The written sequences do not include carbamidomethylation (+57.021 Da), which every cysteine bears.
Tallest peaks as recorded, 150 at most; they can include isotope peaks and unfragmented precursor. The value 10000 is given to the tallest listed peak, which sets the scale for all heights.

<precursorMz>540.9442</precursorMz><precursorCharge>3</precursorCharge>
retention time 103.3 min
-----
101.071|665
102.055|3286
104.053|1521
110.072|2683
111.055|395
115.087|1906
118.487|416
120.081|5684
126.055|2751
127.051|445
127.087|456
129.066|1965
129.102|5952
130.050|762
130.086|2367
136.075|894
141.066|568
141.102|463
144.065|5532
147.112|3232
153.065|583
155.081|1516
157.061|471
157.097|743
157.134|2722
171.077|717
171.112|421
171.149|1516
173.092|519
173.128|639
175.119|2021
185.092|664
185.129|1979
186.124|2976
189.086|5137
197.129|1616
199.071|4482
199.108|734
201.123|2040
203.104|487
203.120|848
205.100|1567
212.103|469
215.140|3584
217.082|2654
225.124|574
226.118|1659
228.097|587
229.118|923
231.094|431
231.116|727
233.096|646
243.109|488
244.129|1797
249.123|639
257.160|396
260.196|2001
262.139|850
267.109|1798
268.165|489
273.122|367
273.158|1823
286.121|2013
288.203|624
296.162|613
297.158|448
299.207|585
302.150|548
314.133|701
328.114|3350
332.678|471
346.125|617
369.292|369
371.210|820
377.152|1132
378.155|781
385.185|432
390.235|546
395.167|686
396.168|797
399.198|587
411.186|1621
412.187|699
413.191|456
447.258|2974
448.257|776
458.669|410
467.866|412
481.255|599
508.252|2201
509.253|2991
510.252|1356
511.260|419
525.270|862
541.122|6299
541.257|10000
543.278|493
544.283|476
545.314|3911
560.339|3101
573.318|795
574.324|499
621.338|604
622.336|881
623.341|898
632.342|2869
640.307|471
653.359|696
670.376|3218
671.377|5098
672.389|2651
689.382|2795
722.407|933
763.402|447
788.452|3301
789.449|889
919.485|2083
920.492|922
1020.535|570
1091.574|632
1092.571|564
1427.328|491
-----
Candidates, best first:
  DTELAATMVELGKDK (99%)
Modifications: none; Monoisotopic mass: 1619.8076 Da; Share of listed intensity explained: 32%; Cleavages seen: 12 of 14; Observed mass: 1619.811 Da
Fragment matches:
  147.112 y1
  262.139 y2
  390.235 y3
  447.258 y4
  560.339 y5
  689.382 y6
  788.452 y7
  919.485 y8
  1020.535 y9
  1091.574 y10
  217.082 b2
  346.125 b3
  129.102 y1-H2O
  130.086 y1-NH3
  244.129 y2-H2O
  671.377 y6-H2O
  199.071 b2-H2O
  328.114 b3-H2O
  189.086 a2
  299.207 LGK internal
  102.055 imm(E)
  104.053 imm(M)
  448.257 y4 iso1
  789.449 y7 iso1
  920.492 y8 iso1
  1092.571 y10 iso1

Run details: Source organism: Homo sapiens. The proteins underwent trypsin digestion. How were the ions fragmented? By HCD.